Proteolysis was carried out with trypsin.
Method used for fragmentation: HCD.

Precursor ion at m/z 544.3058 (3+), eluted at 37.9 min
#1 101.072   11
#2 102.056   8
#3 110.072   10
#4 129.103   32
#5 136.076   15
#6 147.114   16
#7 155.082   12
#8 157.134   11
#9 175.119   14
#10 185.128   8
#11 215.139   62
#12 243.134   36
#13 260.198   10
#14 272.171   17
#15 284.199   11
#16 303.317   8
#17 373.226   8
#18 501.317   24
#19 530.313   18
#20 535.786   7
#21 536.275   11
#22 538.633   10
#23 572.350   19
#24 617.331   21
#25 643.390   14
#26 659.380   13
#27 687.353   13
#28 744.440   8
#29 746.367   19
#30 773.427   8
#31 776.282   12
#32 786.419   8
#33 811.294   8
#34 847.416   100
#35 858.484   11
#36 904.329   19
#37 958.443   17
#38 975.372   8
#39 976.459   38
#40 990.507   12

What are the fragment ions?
[(136.076, "Imm-Y"), (175.119, "y1"), (272.171, "y2"), (501.317, "y4"), (530.313, "b4"), (538.633, "precursor-NH3 3+"), (572.350, "y5"), (643.390, "b5"), (659.380, "y6"), (744.440, "b6"), (773.427, "y7"), (858.484, "b7")]

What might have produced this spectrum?
YRPIITNNSATKPR (confidence 99%)